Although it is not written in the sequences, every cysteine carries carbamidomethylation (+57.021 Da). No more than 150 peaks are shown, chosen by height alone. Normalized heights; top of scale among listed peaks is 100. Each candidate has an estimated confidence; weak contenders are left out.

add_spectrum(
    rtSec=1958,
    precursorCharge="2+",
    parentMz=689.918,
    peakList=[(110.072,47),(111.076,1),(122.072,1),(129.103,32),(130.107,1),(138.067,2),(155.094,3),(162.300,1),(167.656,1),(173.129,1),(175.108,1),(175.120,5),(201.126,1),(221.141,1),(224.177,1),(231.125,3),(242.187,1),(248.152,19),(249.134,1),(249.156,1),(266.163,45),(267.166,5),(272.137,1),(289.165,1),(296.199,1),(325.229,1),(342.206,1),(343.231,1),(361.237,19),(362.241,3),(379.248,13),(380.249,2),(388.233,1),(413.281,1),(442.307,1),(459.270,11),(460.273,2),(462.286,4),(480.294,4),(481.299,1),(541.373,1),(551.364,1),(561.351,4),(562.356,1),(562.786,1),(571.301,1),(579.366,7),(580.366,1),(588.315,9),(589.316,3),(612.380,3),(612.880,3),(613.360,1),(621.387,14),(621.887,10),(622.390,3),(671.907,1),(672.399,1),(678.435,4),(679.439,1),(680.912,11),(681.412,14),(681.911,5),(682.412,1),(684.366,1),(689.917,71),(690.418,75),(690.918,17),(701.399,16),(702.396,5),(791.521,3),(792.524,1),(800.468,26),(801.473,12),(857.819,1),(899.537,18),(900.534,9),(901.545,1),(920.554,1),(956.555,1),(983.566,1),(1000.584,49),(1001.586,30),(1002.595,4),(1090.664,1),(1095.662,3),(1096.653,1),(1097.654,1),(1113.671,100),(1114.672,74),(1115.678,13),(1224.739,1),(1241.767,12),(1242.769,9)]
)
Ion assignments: 175.120 [y1], 289.165 [y2], 388.233 [y3], 459.270 [y4], 588.315 [y5], 701.399 [y6], 800.468 [y7], 899.537 [y8], 1000.584 [y9], 1113.671 [y10], 1241.767 [y11], 621.387 [y11^2+], 266.163 [b2], 379.248 [b3], 480.294 [b4], 579.366 [b5], 678.435 [b6], 791.521 [b7], 1090.664 [b10], 272.137 [y2-NH3], 684.366 [y6-NH3], 983.566 [y9-NH3], 1095.662 [y10-H2O], 1224.739 [y11-NH3], 612.380 [y11-H2O^2+], 248.152 [b2-H2O], 249.134 [b2-NH3], 361.237 [b3-H2O], 462.286 [b4-H2O], 561.351 [b5-H2O], 680.912 [prec-H2O^2+], 689.917 [prec^2+], 173.129 [internal TV-CO], 201.126 [internal TV], 242.187 [internal KL], 342.206 [internal VLE], 413.281 [internal LTVV], 442.307 [internal KLTV], 110.072 [imm(H)], 111.076 [imm(H) isotope], 249.156 [b2-H2O isotope], 267.166 [b2 isotope], 362.241 [b3-H2O isotope], 380.249 [b3 isotope], 460.273 [y4 isotope], 481.299 [b4 isotope], 562.356 [b5-H2O isotope], 580.366 [b5 isotope], 589.316 [y5 isotope], 612.880 [y11-H2O^2+ isotope], 621.887 [y11^2+ isotope], 622.390 [y11^2+ 2nd isotope], 679.439 [b6 isotope], 681.412 [prec-H2O^2+ isotope], 681.911 [prec-H2O^2+ 2nd isotope], 682.412 [prec-H2O^2+ 3rd isotope], 690.418 [prec^2+ isotope], 690.918 [prec^2+ 2nd isotope], 702.396 [y6 isotope], 792.524 [b7 isotope], 801.473 [y7 isotope], 900.534 [y8 isotope], 901.545 [y8 2nd isotope], 1001.586 [y9 isotope], 1002.595 [y9 2nd isotope], 1114.672 [y10 isotope], 1115.678 [y10 2nd isotope], 1242.769 [y11 isotope]
Proposed peptide: HKLTVVLEAVNR (confident, 99%)
Modified residues: none
Chemical formula: C61H107N19O17
Matched intensity: 94%
Neutral mass: 1377.821 Da
Order taken from the database: none

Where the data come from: This sample is of Homo sapiens origin. Enzyme used for proteolysis: trypsin. Which fragmentation method? HCD.